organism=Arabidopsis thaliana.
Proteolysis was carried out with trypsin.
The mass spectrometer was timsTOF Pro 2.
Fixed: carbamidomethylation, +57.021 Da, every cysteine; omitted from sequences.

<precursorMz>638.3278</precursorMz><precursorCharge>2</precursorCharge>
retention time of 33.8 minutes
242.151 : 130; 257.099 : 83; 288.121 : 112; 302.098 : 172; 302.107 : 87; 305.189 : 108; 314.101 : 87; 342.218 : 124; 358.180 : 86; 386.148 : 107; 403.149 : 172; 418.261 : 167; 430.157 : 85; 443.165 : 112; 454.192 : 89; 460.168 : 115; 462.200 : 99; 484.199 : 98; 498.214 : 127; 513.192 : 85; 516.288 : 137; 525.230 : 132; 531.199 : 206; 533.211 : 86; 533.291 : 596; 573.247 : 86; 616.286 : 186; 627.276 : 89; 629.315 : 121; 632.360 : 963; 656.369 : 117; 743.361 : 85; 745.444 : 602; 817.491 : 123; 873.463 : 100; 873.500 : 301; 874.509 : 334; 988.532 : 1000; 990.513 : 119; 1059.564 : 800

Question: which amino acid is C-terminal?
K (lysine).

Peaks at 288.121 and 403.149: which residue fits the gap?
The observed gap, 115.028, agrees with the residue mass of asparagine (N) with deamidation, 115.027.

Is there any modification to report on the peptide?
Yes, as follows: deamidation on N4.

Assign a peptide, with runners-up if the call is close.
TDAN(deam)GALVDISAK (0.99)

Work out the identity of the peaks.
242.151 → internal-GAL
288.121 → b3
302.098 → internal-DAN(deam)
403.149 → b4
418.261 → y4
460.168 → b5
513.192 → b6-H2O
531.199 → b6
533.291 → y5
629.315 → parent-H2O++
632.360 → y6
743.361 → b8
745.444 → y7
873.500 → y9
874.509 → y9 M+1
988.532 → y10
1059.564 → y11